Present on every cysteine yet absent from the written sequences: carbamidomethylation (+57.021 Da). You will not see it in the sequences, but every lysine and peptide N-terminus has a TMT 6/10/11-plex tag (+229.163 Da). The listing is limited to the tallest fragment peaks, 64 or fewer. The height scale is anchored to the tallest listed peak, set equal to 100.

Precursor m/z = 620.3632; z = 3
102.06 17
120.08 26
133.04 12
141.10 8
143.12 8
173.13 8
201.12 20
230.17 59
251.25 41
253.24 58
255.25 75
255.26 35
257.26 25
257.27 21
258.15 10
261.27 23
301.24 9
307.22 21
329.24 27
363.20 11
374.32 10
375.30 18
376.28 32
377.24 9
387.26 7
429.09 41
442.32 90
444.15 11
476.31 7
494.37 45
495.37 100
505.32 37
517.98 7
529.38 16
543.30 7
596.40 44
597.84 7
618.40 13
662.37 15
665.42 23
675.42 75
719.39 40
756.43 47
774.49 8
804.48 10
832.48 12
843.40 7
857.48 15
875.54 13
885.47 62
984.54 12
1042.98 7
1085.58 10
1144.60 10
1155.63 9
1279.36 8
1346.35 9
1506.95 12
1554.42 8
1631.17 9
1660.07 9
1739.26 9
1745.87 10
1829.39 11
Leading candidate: VLPGCEVTVGIEK
Conf.: secure
Elemental formula: C77[13C]8H145N17[15N]2O24S
Monoisotopic mass: 1858.0640 Da
Error: +2.0 ppm
Cleavages seen: 11 of 12
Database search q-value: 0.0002
Observed mass: 1858.068 Da
Marked peaks: 442.32 b2, 675.42 y4, 885.47 b6, 230.17 intact tag, 756.43 b5, 596.40 b4, 505.32 y2, 376.28 y1, 329.24 b1, 102.06 imm. E, 857.48 a6, 875.54 y6, 618.40 y3, 133.04 imm. C(cam), 984.54 b7, 444.15 int. PGCE, 1085.58 b8, 258.15 int. TVG, 301.24 a1, 774.49 y5

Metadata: In terms of species, the sample is from Cyprinodon variegatus. Recorded for this sample: run type: fraction series; material: liver; sex: male; TMT mix: 5 ethinyl estradiol 100 ng/L pools and 5 solvent control (DMSO) pools; time: 7 days exposure. The digesting enzyme was trypsin. Source instrument: LTQ Orbitrap Elite.